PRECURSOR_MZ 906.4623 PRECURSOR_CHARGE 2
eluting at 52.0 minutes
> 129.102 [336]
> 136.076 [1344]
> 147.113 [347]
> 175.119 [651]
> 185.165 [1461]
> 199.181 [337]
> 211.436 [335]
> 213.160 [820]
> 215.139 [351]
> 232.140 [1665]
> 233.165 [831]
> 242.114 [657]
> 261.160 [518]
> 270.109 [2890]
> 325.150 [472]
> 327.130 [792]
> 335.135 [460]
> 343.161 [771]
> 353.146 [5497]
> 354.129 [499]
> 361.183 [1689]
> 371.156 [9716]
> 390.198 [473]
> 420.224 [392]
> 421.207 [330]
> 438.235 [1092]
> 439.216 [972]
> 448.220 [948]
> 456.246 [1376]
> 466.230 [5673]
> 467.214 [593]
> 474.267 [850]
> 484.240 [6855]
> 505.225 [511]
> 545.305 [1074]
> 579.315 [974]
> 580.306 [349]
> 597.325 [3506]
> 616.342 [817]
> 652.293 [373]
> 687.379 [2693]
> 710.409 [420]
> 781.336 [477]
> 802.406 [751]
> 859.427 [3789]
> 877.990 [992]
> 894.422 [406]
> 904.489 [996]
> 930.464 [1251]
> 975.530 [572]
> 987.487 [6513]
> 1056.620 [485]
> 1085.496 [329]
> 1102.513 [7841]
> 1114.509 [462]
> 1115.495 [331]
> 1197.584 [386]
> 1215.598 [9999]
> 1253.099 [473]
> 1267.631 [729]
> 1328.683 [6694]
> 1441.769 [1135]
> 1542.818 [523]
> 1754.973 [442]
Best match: [+26.0157]-ENTIIIDGAGDAAAIEGR, 90%
Modifications: an acetaldehyde adduct on the N-terminus; Error: +2.2 ppm; Share of listed intensity explained: 82%; From protein: Chaperonin GroEL (groEL, Q0KDR7); Position in protein: 328-345; Measured neutral mass: 1810.910 Da
Peak assignments: {"y1 +R": 175.119, "y2 +G": 232.140, "y3 +E": 361.183, "y4 +I": 474.267, "y5 +A": 545.305, "y6 +A": 616.342, "y7 +A": 687.379, "y8 +D": 802.406, "y9 +G": 859.427, "y10 +A": 930.464, "y11 +G": 987.487, "y12 +D": 1102.513, "y13 +I": 1215.598, "y14 +I": 1328.683, "y15 +I": 1441.769, "y16 +T": 1542.818, "b2 +[+26.0157]-EN": 270.109, "b3 +T": 371.156, "b4 +I": 484.240, "b5 +I": 597.325, "b6 +I": 710.409, "y12-NH3": 1085.496, "y13-H2O": 1197.584, "b3-H2O": 353.146, "b3-NH3": 354.129, "b4-H2O": 466.230, "b4-NH3": 467.214, "b5-H2O": 579.315, "a2": 242.114, "a3": 343.161, "a4": 456.246, "int TI": 215.139}

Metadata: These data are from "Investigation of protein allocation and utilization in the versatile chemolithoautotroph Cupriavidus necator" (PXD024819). The sample comes from Cupriavidus necator H16. Experimental condition: strain: H16 (DSM 428); genome: GCA_000009285.2; material: whole cells; setting: chemostat steady state; medium: minimal medium, ammonium limitation (fructose carbon source); dilution rate: 0.25 per hour. Digestion of the proteins employed trypsin. The instrument in this experiment was Q Exactive HF; ions were fragmented by HCD.